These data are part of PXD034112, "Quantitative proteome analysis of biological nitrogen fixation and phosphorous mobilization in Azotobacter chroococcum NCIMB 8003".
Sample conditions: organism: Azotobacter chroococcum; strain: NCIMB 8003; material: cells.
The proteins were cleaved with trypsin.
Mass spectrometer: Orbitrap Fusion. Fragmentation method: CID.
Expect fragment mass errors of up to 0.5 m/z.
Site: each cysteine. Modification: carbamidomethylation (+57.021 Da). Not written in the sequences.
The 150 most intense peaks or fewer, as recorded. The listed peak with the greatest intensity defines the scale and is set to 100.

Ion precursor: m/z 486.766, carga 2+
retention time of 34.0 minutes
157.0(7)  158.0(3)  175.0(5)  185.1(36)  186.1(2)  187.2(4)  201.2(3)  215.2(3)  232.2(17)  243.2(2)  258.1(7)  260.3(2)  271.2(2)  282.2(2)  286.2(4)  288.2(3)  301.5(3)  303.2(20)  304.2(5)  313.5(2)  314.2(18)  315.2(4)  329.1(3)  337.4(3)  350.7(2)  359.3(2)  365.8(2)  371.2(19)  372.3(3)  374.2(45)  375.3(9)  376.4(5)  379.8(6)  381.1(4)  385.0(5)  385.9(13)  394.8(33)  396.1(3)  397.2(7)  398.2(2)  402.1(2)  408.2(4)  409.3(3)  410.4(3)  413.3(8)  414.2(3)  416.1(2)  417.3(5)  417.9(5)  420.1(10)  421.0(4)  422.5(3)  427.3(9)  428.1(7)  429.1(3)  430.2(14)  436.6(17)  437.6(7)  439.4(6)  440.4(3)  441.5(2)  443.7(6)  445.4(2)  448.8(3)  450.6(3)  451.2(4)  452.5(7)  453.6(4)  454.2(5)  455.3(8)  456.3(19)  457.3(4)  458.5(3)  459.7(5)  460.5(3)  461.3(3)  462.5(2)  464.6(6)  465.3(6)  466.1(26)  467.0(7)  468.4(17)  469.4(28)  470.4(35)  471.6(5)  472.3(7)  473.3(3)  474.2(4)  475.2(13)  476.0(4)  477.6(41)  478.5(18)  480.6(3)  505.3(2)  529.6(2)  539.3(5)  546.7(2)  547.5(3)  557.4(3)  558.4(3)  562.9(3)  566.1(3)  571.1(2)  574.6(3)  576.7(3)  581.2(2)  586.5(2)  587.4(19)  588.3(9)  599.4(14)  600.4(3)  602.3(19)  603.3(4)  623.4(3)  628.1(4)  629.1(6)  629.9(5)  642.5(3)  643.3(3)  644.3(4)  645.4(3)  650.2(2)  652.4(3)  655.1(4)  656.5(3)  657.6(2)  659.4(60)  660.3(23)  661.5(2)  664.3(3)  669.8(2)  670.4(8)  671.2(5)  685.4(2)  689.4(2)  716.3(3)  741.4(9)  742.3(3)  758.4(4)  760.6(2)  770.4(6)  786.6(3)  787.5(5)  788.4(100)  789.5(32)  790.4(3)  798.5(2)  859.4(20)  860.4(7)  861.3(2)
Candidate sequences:
* IAEGLDAAGR (0.99)
Modified residues: none
Theoretical neutral mass: 971.5036 Da
Share of listed intensity explained: 50%
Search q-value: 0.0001
Measured neutral mass: 971.517 Da
Residues the ladder does not order: L5-D6
Labelled peaks: 175.0 [y1] | 185.1 [b2] | 232.2 [y2] | 303.2 [y3] | 314.2 [b3] | 371.2 [b4] | 372.3 [b4 iso1] | 374.2 [y4] | 375.3 [y4 iso1] | 385.9 [y8-H2O++] | 394.8 [y8++] | 430.2 [y9++] | 456.3 [a5] | 477.6 [precursor-H2O++] | 599.4 [b6] | 600.4 [b6 iso1] | 602.3 [y6] | 603.3 [y6 iso1] | 652.4 [b7-H2O] | 659.4 [y7] | 660.3 [y7 iso1] | 670.4 [b7] | 741.4 [b8] | 742.3 [b8 iso1] | 788.4 [y8] | 789.5 [y8 iso1] | 859.4 [y9] | 860.4 [y9 iso1]